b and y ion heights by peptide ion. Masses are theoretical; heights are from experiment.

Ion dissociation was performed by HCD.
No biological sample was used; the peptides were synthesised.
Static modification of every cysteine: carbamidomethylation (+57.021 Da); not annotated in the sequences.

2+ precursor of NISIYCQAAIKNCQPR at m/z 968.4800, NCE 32
[
175.119,60 <y1>
228.134,720 <b2>
272.172,220 <y2>
315.166,260 <b3>
400.230,70 <y3>
428.250,80 <b4>
529.282,20 <y9(2+)>
560.261,170 <y4>
591.314,60 <b5>
593.311,40 <y10(2+)>
673.327,240 <y11(2+)>
674.304,470 <y5>
751.344,20 <b6>
754.858,420 <y12(2+)>
802.399,730 <y6>
811.401,180 <y13(2+)>
854.917,530 <y14(2+)>
879.403,20 <b7>
911.459,70 <y15(2+)>
915.483,420 <y7>
950.440,70 <b8>
986.520,680 <y8>
1021.477,30 <b9>
1057.557,680 <y9>
1134.561,20 <b10>
1185.616,470 <y10>
1345.646,850 <y11>
1508.710,1000 <y12>
1621.794,170 <y13>
1664.788,20 <b14>
1708.826,280 <y14>
]

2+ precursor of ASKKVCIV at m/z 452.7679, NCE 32
[
118.086,700 <y1>
159.076,560 <b2>
231.170,470 <y2>
257.671,30 <b5(2+)>
287.171,90 <b3>
337.686,490 <b6(2+)>
373.733,210 <y6(2+)>
391.201,190 <y3>
394.228,480 <b7(2+)>
415.266,240 <b4>
417.249,850 <y7(2+)>
490.269,30 <y4>
514.335,490 <b5>
618.364,580 <y5>
674.365,1000 <b6>
746.459,590 <y6>
787.449,410 <b7>
833.491,250 <y7>
]

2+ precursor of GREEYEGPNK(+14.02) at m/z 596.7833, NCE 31
[
161.128,300 <y1>
214.130,60 <b2>
372.224,100 <y3>
429.246,1000 <y4>
472.215,200 <b4>
558.288,120 <y5>
635.278,60 <b5>
721.352,250 <y6>
764.321,860 <b6>
821.342,410 <b7>
850.394,150 <y7>
979.437,270 <y8>
1032.438,330 <b9>
]

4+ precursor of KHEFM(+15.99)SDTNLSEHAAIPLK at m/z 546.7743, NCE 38
[
147.113,660 <y1>
260.197,210 <y2>
266.161,200 <b2>
345.157,20 <b5(2+)>
357.250,1000 <y3>
375.237,140 <y7(2+)>
395.204,110 <b3>
439.758,20 <y8(2+)>
446.187,70 <b7(2+)>
470.334,80 <y4>
483.274,110 <y9(2+)>
496.711,30 <b8(2+)>
524.896,30 <b13(3+)>
539.816,60 <y10(2+)>
541.371,90 <y5>
542.272,100 <b4>
553.732,30 <b9(2+)>
612.408,210 <y6>
689.308,30 <b5>
748.391,20 <y14(2+)>
749.467,120 <y7>
786.841,70 <b13(2+)>
822.360,150 <b14(2+)>
857.878,170 <b15(2+)>
878.509,30 <y8>
891.367,30 <b7>
965.541,110 <y9>
1106.457,30 <b9>
]

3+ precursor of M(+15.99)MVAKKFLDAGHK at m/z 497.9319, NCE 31
[
147.113,1000 <y1>
264.132,23 <y5(2+)>
279.083,318 <b2>
284.172,182 <y2>
320.674,45 <y6(2+)>
341.193,205 <y3>
378.152,250 <b3>
394.208,182 <y7(2+)>
412.230,432 <y4>
426.727,114 <b7(2+)>
483.269,68 <b8(2+)>
522.303,227 <y9(2+)>
527.257,523 <y5>
557.822,432 <y10(2+)>
604.812,68 <b11(2+)>
607.356,682 <y11(2+)>
640.341,386 <y6>
672.876,227 <y12(2+)>
705.379,45 <b6>
787.410,432 <y7>
915.505,182 <y8>
]

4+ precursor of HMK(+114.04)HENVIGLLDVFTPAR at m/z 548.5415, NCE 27
[
172.108,50 <y3(2+)>
175.119,30 <y1>
222.632,30 <y4(2+)>
246.156,10 <y2>
269.107,20 <b2>
296.166,30 <y5(2+)>
343.209,350 <y3>
345.700,10 <y6(2+)>
425.221,10 <b10(3+)>
444.257,420 <y4>
446.198,20 <b6(2+)>
462.915,10 <b11(3+)>
495.732,100 <b7(2+)>
501.258,20 <b12(3+)>
552.274,160 <b8(2+)>
580.785,270 <b9(2+)>
591.325,700 <y5>
616.986,30 <b15(3+)>
637.327,680 <b10(2+)>
685.367,10 <y17(3+)>
690.393,90 <y6>
693.869,180 <b11(2+)>
751.383,1000 <b12(2+)>
772.428,20 <y14(2+)>
800.917,230 <b13(2+)>
805.420,110 <y7>
874.451,20 <b14(2+)>
891.389,10 <b6>
990.457,30 <b7>
1103.542,40 <b8>
]